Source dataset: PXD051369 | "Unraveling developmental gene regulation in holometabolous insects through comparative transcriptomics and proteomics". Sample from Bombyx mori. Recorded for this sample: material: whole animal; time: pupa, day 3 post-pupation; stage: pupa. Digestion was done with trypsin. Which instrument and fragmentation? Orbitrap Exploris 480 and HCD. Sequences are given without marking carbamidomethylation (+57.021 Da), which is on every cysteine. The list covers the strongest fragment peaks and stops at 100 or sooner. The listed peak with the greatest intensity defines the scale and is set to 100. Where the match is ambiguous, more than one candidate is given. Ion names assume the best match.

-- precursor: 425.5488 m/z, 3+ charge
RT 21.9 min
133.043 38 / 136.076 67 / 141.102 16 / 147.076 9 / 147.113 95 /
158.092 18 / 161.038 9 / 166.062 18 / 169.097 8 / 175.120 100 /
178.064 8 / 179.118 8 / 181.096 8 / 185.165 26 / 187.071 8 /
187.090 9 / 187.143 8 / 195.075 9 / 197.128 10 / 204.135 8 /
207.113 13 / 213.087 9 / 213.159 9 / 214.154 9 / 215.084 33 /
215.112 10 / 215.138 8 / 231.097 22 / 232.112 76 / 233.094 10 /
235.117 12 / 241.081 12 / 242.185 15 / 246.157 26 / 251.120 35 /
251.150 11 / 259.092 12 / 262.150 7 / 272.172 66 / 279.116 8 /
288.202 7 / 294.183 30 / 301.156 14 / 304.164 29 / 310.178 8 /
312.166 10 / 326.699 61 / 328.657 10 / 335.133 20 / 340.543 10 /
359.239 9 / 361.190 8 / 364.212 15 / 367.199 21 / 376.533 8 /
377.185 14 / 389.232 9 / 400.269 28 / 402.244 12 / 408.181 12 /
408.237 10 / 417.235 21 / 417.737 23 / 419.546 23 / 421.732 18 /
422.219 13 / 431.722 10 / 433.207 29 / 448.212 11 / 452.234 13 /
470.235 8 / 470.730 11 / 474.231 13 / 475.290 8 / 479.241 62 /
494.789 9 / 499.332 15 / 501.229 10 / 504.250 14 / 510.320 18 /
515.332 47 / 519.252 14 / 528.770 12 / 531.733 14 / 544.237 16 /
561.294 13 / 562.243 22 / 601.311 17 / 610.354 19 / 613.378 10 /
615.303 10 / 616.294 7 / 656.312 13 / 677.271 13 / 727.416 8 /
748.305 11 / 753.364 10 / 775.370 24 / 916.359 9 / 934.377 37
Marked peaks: 136.076 immonium Y | 147.076 y2-NH3++ | 147.113 y1 | 231.097 a2 | 241.081 b2-H2O | 259.092 b2 | 301.156 y5++ | 310.178 y2 | 367.199 y3 | 377.185 b7-H2O++ | 419.546 prec-H2O+++ | 452.234 y8++ | 474.231 b9-H2O++ | 504.250 y4 | 601.311 y5 | 656.312 b6-H2O | 753.364 b7-H2O | 775.370 y7
Suggested sequence: EELKSSPHGYK (prob. 0.90)
Mass error: -4.5 ppm | Bond coverage: 8 of 10 | Precursor neutral mass: 1273.625 Da | Order not fixed by the main ion series: none